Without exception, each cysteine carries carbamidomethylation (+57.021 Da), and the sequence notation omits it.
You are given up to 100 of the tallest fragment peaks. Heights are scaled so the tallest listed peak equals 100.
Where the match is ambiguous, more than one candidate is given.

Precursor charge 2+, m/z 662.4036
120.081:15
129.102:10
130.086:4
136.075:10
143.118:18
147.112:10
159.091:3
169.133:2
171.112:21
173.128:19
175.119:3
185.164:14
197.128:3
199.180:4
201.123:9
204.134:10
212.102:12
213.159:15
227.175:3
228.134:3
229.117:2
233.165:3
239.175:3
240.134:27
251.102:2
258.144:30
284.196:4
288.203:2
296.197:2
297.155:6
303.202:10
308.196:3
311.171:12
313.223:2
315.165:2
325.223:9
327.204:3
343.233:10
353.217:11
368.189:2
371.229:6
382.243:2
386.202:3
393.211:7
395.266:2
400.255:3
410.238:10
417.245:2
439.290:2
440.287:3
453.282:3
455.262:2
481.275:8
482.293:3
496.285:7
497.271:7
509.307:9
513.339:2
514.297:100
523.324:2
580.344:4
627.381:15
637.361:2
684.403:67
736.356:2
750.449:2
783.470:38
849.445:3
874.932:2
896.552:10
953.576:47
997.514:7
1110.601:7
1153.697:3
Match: GLSIGLVGLPNVGK
Confidence: confident, 99%
Modified residues: none; Elemental formula: C60H106N16O17; Calculated mass: 1322.7922 Da; Mass error: +0.3 ppm; Matched intensity: 76%; Precursor neutral mass: 1322.793 Da
Fragment matches: 129.102 [y1-H2O+] | 130.086 [y1-NH3+] | 143.118 [a2+] | 147.112 [y1+] | 171.112 [b2+] | 173.128 [int LS-CO] | 185.164 [int LV-CO] | 201.123 [int LS] | 204.134 [y2+] | 212.102 [int PN] | 213.159 [int LV] | 240.134 [b3-H2O+] | 258.144 [b3+] | 284.196 [int IGL] | 303.202 [y3+] | 311.171 [int PNV] | 327.204 [int GLVG] | 343.233 [a4+] | 353.217 [b4-H2O+] | 371.229 [b4+] | 410.238 [b5-H2O+] | 417.245 [y4+] | 497.271 [y5-NH3+] | 514.297 [y5+] | 523.324 [b6-H2O+] | 627.381 [y6+] | 684.403 [y7+] | 783.470 [y8+] | 896.552 [y9+] | 953.576 [y10+] | 1153.697 [y12+]

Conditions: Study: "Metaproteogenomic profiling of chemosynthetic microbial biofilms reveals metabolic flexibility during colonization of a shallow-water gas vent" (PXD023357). Sample details: organism: microbial mat metagenome (Epsilon- and Gammaproteobacteria); material: filamentous microbial biofilm; setting: shallow-water marine gas vent, about 3 m depth; extract: total protein, Laemmli buffer and urea, in-gel trypsin digest; method: label-free nanoLC-MS/MS, C18, Q Exactive HF, data-dependent acquisition. The sample was digested using trypsin.